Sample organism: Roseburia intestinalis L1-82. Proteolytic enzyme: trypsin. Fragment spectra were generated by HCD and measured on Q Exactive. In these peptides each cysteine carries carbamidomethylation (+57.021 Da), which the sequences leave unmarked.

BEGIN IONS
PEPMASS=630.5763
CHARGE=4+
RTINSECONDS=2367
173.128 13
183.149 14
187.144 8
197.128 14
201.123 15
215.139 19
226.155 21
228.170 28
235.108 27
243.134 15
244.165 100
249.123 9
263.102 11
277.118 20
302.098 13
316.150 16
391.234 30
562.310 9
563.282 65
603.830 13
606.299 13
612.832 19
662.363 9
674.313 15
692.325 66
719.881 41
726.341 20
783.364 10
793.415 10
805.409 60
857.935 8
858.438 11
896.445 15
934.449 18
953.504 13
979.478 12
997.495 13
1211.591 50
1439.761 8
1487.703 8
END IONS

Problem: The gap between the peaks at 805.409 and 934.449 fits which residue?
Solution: The match is glutamate (E): gap 129.040, residue mass 129.043.

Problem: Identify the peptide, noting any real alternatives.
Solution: VKPIRDEN(deam)GITVDFEIEGDFPK
P(correct): 95%
Runners-up: none close

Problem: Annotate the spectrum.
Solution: 244.165 = y2, 391.234 = y3, 563.282 = y5, 692.325 = y6, 805.409 = y7, 934.449 = y8, 228.170 = b2, 953.504 = b8, 562.310 = b10²⁺, 612.832 = b11²⁺, 662.363 = b12²⁺, 719.881 = b13²⁺, 793.415 = b14²⁺, 857.935 = b15²⁺, 226.155 = y2-H2O, 674.313 = y6-H2O, 603.830 = b11-H2O²⁺, 173.128 = internal TV-CO, 187.144 = internal IT-CO, 197.128 = internal IT-H2O, 201.123 = internal TV, 215.139 = internal IT, 235.108 = internal DF-CO, 243.134 = internal EI, 249.123 = internal FE-CO, 263.102 = internal DF, 277.118 = internal FE, 302.098 = internal EN(deam)G, 316.150 = internal TVD, 726.341 = internal PIRDEN(deam), 858.438 = b15²⁺ 13C